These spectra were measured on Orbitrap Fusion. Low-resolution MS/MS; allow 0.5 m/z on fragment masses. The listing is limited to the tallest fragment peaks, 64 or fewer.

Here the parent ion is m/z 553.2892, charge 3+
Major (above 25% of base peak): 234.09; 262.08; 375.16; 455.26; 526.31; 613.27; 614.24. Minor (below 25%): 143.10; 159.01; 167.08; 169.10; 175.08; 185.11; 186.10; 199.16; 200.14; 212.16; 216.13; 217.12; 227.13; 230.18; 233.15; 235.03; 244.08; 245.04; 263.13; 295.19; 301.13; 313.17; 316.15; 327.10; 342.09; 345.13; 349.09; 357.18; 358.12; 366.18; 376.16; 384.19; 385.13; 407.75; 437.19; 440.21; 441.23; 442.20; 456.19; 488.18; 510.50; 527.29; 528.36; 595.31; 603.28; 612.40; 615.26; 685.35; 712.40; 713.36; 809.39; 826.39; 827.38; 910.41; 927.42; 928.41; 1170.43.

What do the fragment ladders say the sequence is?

The precursor at m/z 553.2892 with charge 3+ has a neutral mass of 1656.846 Da.

y fragments, read from the C-terminus, starting with one water and one proton (19.018):
y(n) 185.11: +166.09 = residues not identified by this step
y(n) 313.17: +128.06 = K/Q
y(n) 384.19: +71.02 = A
y(n) 455.26: +71.07 = A
y(n) 526.31: +71.05 = A
y(n) 613.27: +86.96 = S
y(n) 712.40: +99.13 = V
y(n) 826.39: +113.99 = N
y(n) 927.42: +101.03 = T
Intact peptide (MH+) less the final y ion: 730.43 = residues not identified by this step

b ladder, starting at 1.007 for a proton, read from the N-terminus:
b2 262.08: +261.07 = maybe C(+57.02) + T, or F + N, or M(+15.99) + N; order not shown
b3 375.16: +113.08 = L/I
b4 488.18: +113.02 = L/I
b5 603.28: +115.10 = D

Across the two ladders, b 603.28 to the complement of y 927.42: 128.16 = K/Q

Partial sequence: [261.07]LLD(K/Q)TNVSAAA(K/Q)[166.09]. Any L could be I.

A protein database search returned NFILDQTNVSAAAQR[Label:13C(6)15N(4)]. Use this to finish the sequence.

NF accounts for the 261.07 gap (calc. 261.111).
R[Label:13C(6)15N(4)] accounts for the 166.09 gap (calc. 166.109).
Total: 1656.846 Da calculated, 1656.846 Da from the precursor.

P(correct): 99%
Fragment annotation:
- 185.11: y1
- 313.17: y2
- 384.19: y3
- 455.26: y4
- 526.31: y5
- 613.27: y6
- 712.40: y7
- 826.39: y8
- 927.42: y9
- 262.08: b2
- 375.16: b3
- 488.18: b4
- 603.28: b5
- 167.08: y1-H2O
- 295.19: y2-H2O
- 437.19: y4-H2O
- 595.31: y6-H2O
- 809.39: y8-NH3
- 910.41: y9-NH3
- 244.08: b2-H2O
- 407.75: b7-H2O++
- 234.09: a2
- 357.18: b3-H2O or y7++
- 376.16: b3 isotope
- 385.13: y3 isotope
- 456.19: y4 isotope
- 527.29: y5 isotope
- 614.24: y6 isotope
- 827.38: y8 isotope